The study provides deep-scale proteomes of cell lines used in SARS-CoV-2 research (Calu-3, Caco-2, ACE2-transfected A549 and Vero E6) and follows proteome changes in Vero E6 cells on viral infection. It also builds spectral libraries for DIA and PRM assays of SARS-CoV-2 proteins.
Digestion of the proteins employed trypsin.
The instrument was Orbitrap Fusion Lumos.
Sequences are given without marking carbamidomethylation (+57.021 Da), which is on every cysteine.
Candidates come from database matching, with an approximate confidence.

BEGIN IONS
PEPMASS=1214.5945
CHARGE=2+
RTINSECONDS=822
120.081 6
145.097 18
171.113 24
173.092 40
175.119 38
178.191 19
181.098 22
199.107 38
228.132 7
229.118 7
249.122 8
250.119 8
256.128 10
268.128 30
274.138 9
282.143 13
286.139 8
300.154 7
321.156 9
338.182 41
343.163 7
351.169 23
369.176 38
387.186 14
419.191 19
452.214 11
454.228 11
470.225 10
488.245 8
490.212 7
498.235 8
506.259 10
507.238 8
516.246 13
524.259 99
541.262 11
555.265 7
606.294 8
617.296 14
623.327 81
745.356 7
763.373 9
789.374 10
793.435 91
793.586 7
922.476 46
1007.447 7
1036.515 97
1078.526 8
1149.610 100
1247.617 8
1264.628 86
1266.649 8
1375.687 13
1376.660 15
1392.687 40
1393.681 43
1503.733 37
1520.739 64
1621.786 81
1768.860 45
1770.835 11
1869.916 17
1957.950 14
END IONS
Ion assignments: 175.119 = y1, 338.182 = y2, 524.259 = y3, 623.327 = y4, 793.435 = y6, 922.476 = y7, 1149.610 = y9, 1264.628 = y10, 1520.739 = y12, 1621.786 = y13, 1768.860 = y14, 1869.916 = y15, 173.092 = b2, 274.138 = b3, 321.156 = y2-NH3, 507.238 = y3-NH3, 606.294 = y4-NH3, 1247.617 = y10-NH3, 1503.733 = y12-NH3, 256.128 = b3-H2O, 454.228 = b5-H2O, 541.262 = b6-H2O, 789.374 = b8-H2O, 145.097 = a2, 171.113 = internal GI, 181.098 = internal TP-H2O, 199.107 = internal TP, 228.132 = internal IN, 229.118 = internal DI, 249.122 = internal TF, 268.128 = internal PTS-H2O, 282.143 = internal TPT-H2O, 286.139 = internal PTS, 300.154 = internal TPT, 343.163 = internal DIN, 387.186 = internal TPTS, 120.081 = Imm-F
Candidate: TATPTSTFTQQDINEGIVWYR
Posterior probability: 0.99
Chemical formula: C108H162N28O36
Calculated mass: 2427.1707 Da
Backbone bonds with an ion: 14 of 20
Residues the ladder does not order: T1-A2, P4-S6, I13-N14, G16-I17